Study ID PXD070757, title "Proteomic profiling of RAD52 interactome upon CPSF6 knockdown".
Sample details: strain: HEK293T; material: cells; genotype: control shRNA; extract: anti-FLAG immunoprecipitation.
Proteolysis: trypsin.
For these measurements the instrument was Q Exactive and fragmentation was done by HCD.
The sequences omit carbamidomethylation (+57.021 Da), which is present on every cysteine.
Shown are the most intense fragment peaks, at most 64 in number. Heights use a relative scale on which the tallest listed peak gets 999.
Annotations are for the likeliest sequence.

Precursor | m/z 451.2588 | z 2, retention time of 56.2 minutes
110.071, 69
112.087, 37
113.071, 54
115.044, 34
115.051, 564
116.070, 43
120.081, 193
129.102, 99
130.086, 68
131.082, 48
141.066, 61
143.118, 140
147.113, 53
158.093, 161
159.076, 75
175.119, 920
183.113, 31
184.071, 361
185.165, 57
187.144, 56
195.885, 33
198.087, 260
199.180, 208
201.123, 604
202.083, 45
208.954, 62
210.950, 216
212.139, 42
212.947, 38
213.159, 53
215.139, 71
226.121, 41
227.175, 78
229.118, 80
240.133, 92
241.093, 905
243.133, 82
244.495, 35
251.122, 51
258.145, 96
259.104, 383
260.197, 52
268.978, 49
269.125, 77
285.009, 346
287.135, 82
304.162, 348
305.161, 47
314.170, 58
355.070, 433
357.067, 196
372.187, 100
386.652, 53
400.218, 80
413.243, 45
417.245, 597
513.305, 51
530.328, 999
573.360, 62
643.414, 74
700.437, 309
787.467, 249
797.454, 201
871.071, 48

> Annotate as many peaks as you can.
175.119,y1 +R
304.162,y2 +E
417.245,y3 +L
530.328,y4 +L
643.414,y5 +L
700.437,y6 +G
787.467,y7 +S
115.051,b1 +(carb)-A
202.083,b2 +S
259.104,b3 +G
372.187,b4 +L
158.093,y1-NH3
287.135,y2-NH3
400.218,y3-NH3
513.305,y4-NH3
184.071,b2-H2O
241.093,b3-H2O
199.180,int LL-CO
215.139,int LE-CO
227.175,int LL
240.133,int SGL-H2O
243.133,int LE
258.145,int SGL
112.087,R-NH3 immonium

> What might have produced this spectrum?
(carb)-ASGLLLER
P(correct): 90%

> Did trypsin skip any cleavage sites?
Zero.

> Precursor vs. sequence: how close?
The calculated m/z equals 451.2587; accordingly, the error equals +0.2 ppm.

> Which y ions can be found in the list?
y1, y2, y3, y4, y5, y6 and y7.

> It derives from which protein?
Methyltransferase-like 26 (METTL26, Q96S19), residues 181 to 188.